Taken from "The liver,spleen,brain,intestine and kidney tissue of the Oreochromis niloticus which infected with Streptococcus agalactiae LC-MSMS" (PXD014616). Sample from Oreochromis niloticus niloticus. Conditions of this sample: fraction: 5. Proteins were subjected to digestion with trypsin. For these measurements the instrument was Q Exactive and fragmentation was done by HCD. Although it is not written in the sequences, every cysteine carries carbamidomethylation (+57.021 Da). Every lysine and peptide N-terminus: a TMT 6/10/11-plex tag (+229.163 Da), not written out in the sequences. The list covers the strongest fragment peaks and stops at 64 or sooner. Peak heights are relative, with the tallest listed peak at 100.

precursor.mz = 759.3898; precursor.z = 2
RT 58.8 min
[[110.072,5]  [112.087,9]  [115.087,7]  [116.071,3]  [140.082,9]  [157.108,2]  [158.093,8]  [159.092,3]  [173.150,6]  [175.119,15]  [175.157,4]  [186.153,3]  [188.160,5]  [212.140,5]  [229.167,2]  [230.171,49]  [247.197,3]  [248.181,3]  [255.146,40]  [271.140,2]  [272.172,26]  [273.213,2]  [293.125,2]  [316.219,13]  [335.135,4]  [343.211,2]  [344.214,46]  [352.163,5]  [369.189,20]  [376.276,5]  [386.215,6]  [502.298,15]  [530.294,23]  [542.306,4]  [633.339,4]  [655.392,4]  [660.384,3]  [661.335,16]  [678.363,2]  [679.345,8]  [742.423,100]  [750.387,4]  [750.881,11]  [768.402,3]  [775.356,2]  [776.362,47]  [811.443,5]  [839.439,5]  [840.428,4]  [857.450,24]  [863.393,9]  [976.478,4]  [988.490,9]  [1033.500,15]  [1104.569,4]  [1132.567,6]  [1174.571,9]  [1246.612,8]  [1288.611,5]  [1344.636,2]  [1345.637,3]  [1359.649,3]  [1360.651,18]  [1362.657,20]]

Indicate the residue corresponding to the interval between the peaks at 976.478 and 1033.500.
Peak-to-peak difference 57.022; matches glycine (G), residue mass 57.021.

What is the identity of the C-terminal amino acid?
Arginine (R).

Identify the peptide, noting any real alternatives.
#1 NWMN[+0.9840]SLGVNPR	99%

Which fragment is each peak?
112.087	imm. R-17
157.108	y1-18
158.093	y1-17
159.092	imm. W
175.119	y1
230.171	whole tag
255.146	y2-17
271.140	int GVN
272.172	y2
316.219	a1
344.214	b1
369.189	y3-17
386.215	y3
502.298	a2
530.294	b2
542.306	y5
633.339	a3
655.392	y6
661.335	b3
742.423	y7
750.387	p-18^2
750.881	p-17^2
776.362	b4
839.439	y8-18
840.428	y8-17
857.450	y8
863.393	b5
976.478	b6
988.490	y9
1033.500	b7
1104.569	a8
1132.567	b8
1174.571	y10
1246.612	b9

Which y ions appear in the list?
y1, y2, y3, y5, y6, y7, y8, y9 and y10.

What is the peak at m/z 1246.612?
m/z 1246.612 represents b9, namely the first 9 residues (NWMNSLGVN), charge 1+.

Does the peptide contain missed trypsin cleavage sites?
None present.